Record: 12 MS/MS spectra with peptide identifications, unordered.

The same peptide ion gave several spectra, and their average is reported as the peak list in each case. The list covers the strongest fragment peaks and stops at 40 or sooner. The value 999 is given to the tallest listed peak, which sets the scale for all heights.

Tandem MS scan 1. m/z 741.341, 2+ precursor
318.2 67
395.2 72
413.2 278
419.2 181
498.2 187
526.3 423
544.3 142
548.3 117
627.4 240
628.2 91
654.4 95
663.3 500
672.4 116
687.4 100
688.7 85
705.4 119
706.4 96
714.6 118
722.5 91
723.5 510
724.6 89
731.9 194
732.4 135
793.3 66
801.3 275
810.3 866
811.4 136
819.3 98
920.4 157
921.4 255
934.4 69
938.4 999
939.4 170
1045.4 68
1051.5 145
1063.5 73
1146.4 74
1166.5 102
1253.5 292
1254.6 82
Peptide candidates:
1. EVSDIQFDETGNK (near certain)
Explained intensity: 77%
Bond coverage: 9 of 12
From protein: FACT complex subunit spt16 (spt16, O94267)
Protein's organism: Schizosaccharomyces pombe
Peak identities:
318.2,y3
413.2,b4-18
419.2,y4
526.3,y9^2+ or b5-18
544.3,b5
548.3,y5
627.4,y11^2+
663.3,y6
672.4,b6
732.4,prec-18^2+
793.3,y7-17
801.3,b7-18
810.3,y7
811.4,y7 isotope
819.3,b7
920.4,y8-18
921.4,y8-17
934.4,b8
938.4,y8
939.4,y8 isotope
1045.4,b9-18
1051.5,y9
1063.5,b9
1146.4,b10-18
1166.5,y10
1253.5,y11
1254.6,y11 isotope

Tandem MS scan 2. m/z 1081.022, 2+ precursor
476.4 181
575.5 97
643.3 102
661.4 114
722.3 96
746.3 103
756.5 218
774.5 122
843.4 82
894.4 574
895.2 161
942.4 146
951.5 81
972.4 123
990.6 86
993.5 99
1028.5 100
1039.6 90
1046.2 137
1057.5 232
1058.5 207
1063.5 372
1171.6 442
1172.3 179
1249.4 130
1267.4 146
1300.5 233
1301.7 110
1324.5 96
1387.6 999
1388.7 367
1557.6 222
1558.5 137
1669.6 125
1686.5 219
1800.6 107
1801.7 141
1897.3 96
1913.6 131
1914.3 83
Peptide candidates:
1. FIITEGISENYGDM(+15.99)VDLTK (near certain)
Explained intensity: 73%
Bond coverage: 13 of 18
From protein: Serine palmitoyltransferase 1 (lcb1, O59682)
Protein's organism: Schizosaccharomyces pombe
Peak identities:
476.4,y4
575.5,y5
643.3,b6-18
661.4,b6
722.3,y6
746.3,a7
756.5,b7-18
774.5,b7
843.4,b8-18
894.4,y8
972.4,b9-18
990.6,b9
1039.6,y9-18
1057.5,y9
1171.6,y10
1267.4,b11
1300.5,y11
1301.7,y11 isotope
1324.5,b12
1387.6,y12
1388.7,y12 isotope
1557.6,y14
1558.5,y14 isotope
1686.5,y15
1800.6,b16
1801.7,b16 isotope

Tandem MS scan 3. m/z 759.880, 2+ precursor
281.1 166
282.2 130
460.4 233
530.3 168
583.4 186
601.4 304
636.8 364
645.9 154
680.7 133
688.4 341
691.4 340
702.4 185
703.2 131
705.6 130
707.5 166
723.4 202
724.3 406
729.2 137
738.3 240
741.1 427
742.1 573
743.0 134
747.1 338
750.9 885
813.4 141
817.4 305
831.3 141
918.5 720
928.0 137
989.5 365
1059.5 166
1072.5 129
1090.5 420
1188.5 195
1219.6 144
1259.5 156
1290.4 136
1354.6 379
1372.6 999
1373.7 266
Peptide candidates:
1. DIAETATEDIEAIK (near certain)
Explained intensity: 62%
Bond coverage: 11 of 13
From protein: ADP-ribosylation factor GTPase-activating protein glo3 (glo3, Q10367)
Protein's organism: Schizosaccharomyces pombe
Peak identities:
460.4,y4
530.3,b5
583.4,b6-18
601.4,b6
645.9,y12^2+
688.4,y6
702.4,b7 or y13^2+
750.9,prec-18^2+
813.4,b8-18
817.4,y7
831.3,b8
918.5,y8
989.5,y9
1059.5,b10
1072.5,y10-18
1090.5,y10
1188.5,b11
1219.6,y11
1259.5,b12
1354.6,b13-18
1372.6,b13
1373.7,b13 isotope

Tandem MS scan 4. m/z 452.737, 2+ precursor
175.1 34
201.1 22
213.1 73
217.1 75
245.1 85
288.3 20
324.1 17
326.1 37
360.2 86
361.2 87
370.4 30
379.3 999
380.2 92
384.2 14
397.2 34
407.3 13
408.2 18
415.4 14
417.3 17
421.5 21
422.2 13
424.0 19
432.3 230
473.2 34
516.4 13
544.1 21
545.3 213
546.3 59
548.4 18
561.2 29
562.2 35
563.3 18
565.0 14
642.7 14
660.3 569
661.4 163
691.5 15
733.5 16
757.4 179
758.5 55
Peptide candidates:
1. FPDIAWR (near certain)
Explained intensity: 82%
Bond coverage: 6 of 6
From protein: Protein transport protein sec13 (sec13, O94319)
Protein's organism: Schizosaccharomyces pombe
Peak identities:
175.1,y1
217.1,a2
245.1,b2
360.2,b3
361.2,y2
379.3,y6^2+
432.3,y3
473.2,b4
545.3,y4
546.3,y4 isotope
660.3,y5
661.4,y5 isotope
757.4,y6
758.5,y6 isotope

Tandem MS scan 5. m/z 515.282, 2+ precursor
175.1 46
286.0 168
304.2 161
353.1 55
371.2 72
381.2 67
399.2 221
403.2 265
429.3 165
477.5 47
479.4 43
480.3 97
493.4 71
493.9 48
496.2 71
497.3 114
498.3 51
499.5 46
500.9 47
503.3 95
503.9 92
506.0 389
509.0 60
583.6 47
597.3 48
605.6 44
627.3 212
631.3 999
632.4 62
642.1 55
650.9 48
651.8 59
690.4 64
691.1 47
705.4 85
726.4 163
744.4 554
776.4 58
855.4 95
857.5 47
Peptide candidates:
1. GDIIDIVER (near certain)
Explained intensity: 73%
Bond coverage: 6 of 8
From protein: SH3 domain-containing protein PJ696.02 (SPAPJ696.02, Q9URW6)
Protein's organism: Schizosaccharomyces pombe
Peak identities:
175.1,y1
286.0,b3
304.2,y2
371.2,a4
381.2,b4-18
399.2,b4
403.2,y3
429.3,y7^2+
496.2,b5-18
506.0,prec-18^2+
627.3,b6
631.3,y5
632.4,y5 isotope
726.4,b7
744.4,y6
855.4,b8
857.5,y7

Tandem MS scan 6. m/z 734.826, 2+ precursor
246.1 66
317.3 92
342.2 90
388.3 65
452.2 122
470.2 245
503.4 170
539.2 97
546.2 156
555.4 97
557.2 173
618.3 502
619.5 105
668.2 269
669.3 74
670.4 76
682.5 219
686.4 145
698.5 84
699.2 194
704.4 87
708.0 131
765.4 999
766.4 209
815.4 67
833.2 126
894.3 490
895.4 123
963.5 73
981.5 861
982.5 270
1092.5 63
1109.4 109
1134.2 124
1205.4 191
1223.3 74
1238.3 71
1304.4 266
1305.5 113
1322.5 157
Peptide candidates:
1. ETEQSEFDDAAVK (near certain)
Explained intensity: 79%
Bond coverage: 12 of 12
From protein: V-type proton ATPase subunit C (vma5, Q9HDW6)
Protein's organism: Schizosaccharomyces pombe
Peak identities:
246.1,y2
317.3,y3
342.2,b3-18
388.3,y4
470.2,b4-18
503.4,y5
546.2,y10-18^2+
555.4,y10^2+
557.2,b5-18
618.3,y6
670.4,y12^2+
686.4,b6-18
704.4,b6
765.4,y7
766.4,y7 isotope
833.2,b7-18
894.3,y8
895.4,y8 isotope
963.5,y9-18
981.5,y9
982.5,y9 isotope
1092.5,y10-17
1109.4,y10
1205.4,b11-18
1223.3,b11
1238.3,y11
1304.4,b12-18
1322.5,b12

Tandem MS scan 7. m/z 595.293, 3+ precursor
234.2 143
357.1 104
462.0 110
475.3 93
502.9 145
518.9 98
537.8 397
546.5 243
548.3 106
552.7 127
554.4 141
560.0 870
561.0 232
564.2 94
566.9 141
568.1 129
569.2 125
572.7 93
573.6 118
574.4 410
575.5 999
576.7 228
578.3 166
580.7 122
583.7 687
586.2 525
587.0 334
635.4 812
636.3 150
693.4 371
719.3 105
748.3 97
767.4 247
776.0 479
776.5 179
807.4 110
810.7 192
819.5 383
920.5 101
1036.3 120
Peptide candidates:
1. HVIDEVNDNIC(+57.02)QISK (near certain)
Explained intensity: 42%
Bond coverage: 9 of 14
From protein: Pre-mRNA-splicing factor cwf10 (cwf10, O94316)
Protein's organism: Schizosaccharomyces pombe
Peak identities:
234.2,y2
462.0,b8^2+
475.3,y4
518.9,b9^2+
546.5,y9^2+
575.5,b10^2+
635.4,y5
636.3,y5 isotope
693.4,b6
719.3,b12^2+
748.3,y6
776.0,b13^2+
807.4,b7
810.7,b14-18^2+
819.5,b14^2+

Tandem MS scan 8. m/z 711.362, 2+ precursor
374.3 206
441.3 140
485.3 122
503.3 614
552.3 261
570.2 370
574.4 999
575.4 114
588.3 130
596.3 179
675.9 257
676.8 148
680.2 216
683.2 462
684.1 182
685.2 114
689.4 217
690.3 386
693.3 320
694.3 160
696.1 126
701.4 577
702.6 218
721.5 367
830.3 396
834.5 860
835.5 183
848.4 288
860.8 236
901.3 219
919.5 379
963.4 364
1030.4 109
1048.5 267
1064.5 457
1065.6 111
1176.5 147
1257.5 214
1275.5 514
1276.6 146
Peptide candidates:
1. EDITELFAEQVK (near certain)
Explained intensity: 63%
Bond coverage: 9 of 11
From protein: SWI/SNF and RSC complexes subunit arp9 (arp9, Q9UTQ7)
Protein's organism: Schizosaccharomyces pombe
Peak identities:
374.3,y3
441.3,b4-18
485.3,y4-18
503.3,y4
570.2,b5-18
574.4,y5
575.4,y5 isotope
588.3,b5
701.4,b6
721.5,y6
834.5,y7
835.5,y7 isotope
848.4,b7
919.5,b8
963.4,y8
1030.4,b9-18
1048.5,b9
1064.5,y9
1065.6,y9 isotope
1176.5,b10
1275.5,b11
1276.6,b11 isotope

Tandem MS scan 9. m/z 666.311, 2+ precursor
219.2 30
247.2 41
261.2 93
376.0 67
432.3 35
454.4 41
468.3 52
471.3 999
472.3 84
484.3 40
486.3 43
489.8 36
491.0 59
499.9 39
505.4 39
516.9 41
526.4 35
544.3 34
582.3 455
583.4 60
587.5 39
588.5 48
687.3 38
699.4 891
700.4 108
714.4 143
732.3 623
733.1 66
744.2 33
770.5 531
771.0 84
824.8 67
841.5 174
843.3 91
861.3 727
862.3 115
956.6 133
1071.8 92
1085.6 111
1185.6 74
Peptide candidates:
1. DMEDAAVEPINK (near certain)
Explained intensity: 85%
Bond coverage: 9 of 11
From protein: Heat shock protein 70 homolog lhs1 (SPAC1F5.06, Q10061)
Protein's organism: Schizosaccharomyces pombe
Peak identities:
219.2,a2
247.2,b2
261.2,y2
376.0,b3
454.4,y4-17
471.3,y4
472.3,y4 isotope
544.3,b5-18
582.3,y5-18
699.4,y6
700.4,y6 isotope
714.4,b7-18
732.3,b7
770.5,y7
841.5,y8
843.3,b8-18
861.3,b8
862.3,b8 isotope
956.6,y9
1085.6,y10
1185.6,b11

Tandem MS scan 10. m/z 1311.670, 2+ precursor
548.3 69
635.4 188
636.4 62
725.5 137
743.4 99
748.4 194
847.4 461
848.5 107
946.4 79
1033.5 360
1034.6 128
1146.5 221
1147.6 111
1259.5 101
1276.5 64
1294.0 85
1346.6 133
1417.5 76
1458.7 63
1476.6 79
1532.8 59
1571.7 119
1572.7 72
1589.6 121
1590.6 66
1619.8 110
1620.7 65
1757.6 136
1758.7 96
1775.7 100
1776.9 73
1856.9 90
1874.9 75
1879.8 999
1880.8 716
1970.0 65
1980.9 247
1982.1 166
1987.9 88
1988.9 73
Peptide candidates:
1. ATAVADLTPYSDASLLSVVISGSC(+57.02)PK (near certain)
Explained intensity: 98%
Bond coverage: 14 of 25
From protein: Cytochrome b-c1 complex subunit 2, mitochondrial (qcr2, P78761)
Protein's organism: Schizosaccharomyces pombe
Peak identities:
548.3,y5
635.4,y6
636.4,y6 isotope
725.5,b8-18
743.4,b8
748.4,y7
847.4,y8
848.5,y8 isotope
946.4,y9
1033.5,y10
1034.6,y10 isotope
1146.5,y11
1147.6,y11 isotope
1259.5,y12
1276.5,b13
1346.6,y13
1417.5,y14
1458.7,b15-18
1476.6,b15
1532.8,y15
1571.7,b16-18
1572.7,b16-18 isotope
1589.6,b16
1590.6,b16 isotope
1619.8,y16
1620.7,y16 isotope
1757.6,b18-18
1758.7,b18-18 isotope
1775.7,b18
1856.9,b19-18
1874.9,b19
1879.8,y18
1880.8,y18 isotope
1970.0,b20-18
1980.9,y19
1982.1,y19 isotope
1987.9,b20
1988.9,b20 isotope

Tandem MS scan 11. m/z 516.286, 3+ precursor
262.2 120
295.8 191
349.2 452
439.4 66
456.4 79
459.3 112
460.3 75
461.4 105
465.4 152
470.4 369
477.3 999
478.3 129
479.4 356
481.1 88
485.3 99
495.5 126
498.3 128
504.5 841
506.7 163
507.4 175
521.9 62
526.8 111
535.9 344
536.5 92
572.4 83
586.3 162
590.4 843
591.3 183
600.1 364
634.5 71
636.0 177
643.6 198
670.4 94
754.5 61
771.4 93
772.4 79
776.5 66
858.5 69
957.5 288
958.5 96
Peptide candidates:
1. GKIEELTSVIQSSR (near certain)
Explained intensity: 69%
Bond coverage: 7 of 13
Peak identities:
262.2,y2
295.8,y5^2+
349.2,y3
439.4,y8^2+
459.3,y4-18
470.4,b9-18^2+
477.3,y4
478.3,y4 isotope
479.4,b9^2+
526.8,b10-18^2+
535.9,b10^2+
572.4,y5-18
590.4,y5
591.3,y5 isotope
600.1,b11^2+
634.5,b12-18^2+
643.6,b12^2+
670.4,b6
754.5,b7-17
771.4,b7
776.5,y7
858.5,b8
957.5,b9
958.5,b9 isotope

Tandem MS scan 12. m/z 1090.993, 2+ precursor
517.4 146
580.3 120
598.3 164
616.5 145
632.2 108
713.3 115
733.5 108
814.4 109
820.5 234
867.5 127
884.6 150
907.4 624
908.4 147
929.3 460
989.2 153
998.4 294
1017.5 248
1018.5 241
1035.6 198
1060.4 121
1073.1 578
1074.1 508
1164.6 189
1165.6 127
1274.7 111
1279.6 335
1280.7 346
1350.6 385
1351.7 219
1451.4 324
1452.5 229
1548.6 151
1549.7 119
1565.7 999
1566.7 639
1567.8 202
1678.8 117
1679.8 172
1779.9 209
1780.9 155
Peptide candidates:
1. ADGSATINTADEQSSTDELQK (near certain)
Explained intensity: 58%
Bond coverage: 11 of 20
From protein: Probable peptide transporter ptr2 (ptr2, Q9P380)
Protein's organism: Schizosaccharomyces pombe
Peak identities:
517.4,y4
598.3,b7-18
616.5,b7
713.3,b8-17
733.5,y6
814.4,b9-17
820.5,y7
907.4,y8
908.4,y8 isotope
989.2,y19-18^2+
1017.5,b11
1035.6,y9
1164.6,y10
1165.6,y10 isotope
1274.7,b13
1279.6,y11
1350.6,y12
1351.7,y12 isotope
1565.7,y14
1566.7,y14 isotope
1678.8,y15
1779.9,y16
1780.9,y16 isotope

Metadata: The sample under study is from Schizosaccharomyces pombe. Spectra were acquired by CID fragmentation. Fragment m/z values are accurate only to about 0.5.